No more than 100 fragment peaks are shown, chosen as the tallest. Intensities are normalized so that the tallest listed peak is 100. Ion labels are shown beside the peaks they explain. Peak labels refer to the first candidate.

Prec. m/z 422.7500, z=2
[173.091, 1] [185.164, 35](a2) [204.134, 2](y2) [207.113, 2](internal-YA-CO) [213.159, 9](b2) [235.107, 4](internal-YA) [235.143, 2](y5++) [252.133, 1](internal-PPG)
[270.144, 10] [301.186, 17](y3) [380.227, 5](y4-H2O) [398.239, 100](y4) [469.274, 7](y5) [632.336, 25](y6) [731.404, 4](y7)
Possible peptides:
* LVYAPPGK - very high
Molecular formula: C41H65N9O10; Calculated mass: 843.4854 Da; Mass error: +0.0 ppm; Matched intensity: 95%; Bond coverage: 6 of 7; Protein match: Thyroid hormone receptor-associated protein 3 (THRAP3, Q9Y2W1); Species: Homo sapiens; Measured neutral mass: 843.485 Da; Termini: one end was not made by the enzyme

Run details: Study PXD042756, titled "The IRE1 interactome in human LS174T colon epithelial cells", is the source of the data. The sample was taken from Homo sapiens. The sample: strain: LS174T; material: colon epithelial cell line. The protease used was trypsin. Instrument for these spectra: Q Exactive. These are deconvoluted peaks, so an ion of higher charge, the precursor included, can appear at its 1+ m/z.